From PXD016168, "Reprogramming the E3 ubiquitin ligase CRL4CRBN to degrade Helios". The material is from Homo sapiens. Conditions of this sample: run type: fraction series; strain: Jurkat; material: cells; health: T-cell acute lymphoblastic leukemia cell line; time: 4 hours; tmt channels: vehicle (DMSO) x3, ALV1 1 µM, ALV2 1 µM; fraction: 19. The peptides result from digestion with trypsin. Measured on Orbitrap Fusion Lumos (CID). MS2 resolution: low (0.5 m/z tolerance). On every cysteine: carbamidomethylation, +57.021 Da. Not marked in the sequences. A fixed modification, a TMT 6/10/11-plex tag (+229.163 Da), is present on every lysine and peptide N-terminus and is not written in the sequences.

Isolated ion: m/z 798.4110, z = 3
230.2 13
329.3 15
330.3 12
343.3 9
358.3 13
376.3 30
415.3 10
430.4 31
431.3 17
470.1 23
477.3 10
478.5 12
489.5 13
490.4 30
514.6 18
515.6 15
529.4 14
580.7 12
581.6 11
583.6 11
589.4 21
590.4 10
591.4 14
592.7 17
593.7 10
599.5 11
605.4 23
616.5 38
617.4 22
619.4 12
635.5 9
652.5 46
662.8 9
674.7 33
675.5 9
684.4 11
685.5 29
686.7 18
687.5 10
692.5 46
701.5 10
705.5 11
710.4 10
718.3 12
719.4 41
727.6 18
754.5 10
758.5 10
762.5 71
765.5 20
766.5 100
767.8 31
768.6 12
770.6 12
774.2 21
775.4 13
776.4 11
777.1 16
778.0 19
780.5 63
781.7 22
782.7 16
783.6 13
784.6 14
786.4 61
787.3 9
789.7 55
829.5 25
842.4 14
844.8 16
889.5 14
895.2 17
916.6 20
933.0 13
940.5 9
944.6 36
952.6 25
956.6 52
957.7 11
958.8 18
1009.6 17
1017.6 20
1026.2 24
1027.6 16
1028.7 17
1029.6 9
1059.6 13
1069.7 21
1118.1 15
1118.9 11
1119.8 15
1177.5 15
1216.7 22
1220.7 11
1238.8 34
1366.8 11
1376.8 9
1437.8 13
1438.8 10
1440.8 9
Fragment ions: {"343.3": "b1", "376.3": "y1", "415.3": "y5^2", "430.4": "b2", "490.4": "y2", "529.4": "b3", "605.4": "y3", "616.5": "b4", "662.8": "y9^2", "685.5": "a5", "692.5": "y4", "719.4": "y10^2", "766.5": "b6-H2O", "777.1": "y11^2", "784.6": "b6", "829.5": "y5", "889.5": "y14^2", "895.2": "b15^2", "916.6": "y6", "933.0": "y15^2", "952.6": "b16^2", "956.6": "b8", "957.7": "b8+i", "1009.6": "b17^2", "1017.6": "y7", "1026.2": "y17^2", "1069.7": "b9", "1177.5": "y8", "1216.7": "b10", "1376.8": "b11", "1437.8": "y10", "1438.8": "y10+i"}
Sequences that fit:
1. ISVSPAGDLFCTSHSDNK (prob. 99%)
Molecular formula: C97[13C]8H167N25[15N]2O34S; Theoretical neutral mass: 2392.2099 Da; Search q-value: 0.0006; Protein match: WD repeat-containing protein 75 (WDR75, Q8IWA0); Order not fixed by the main ion series: P5-A6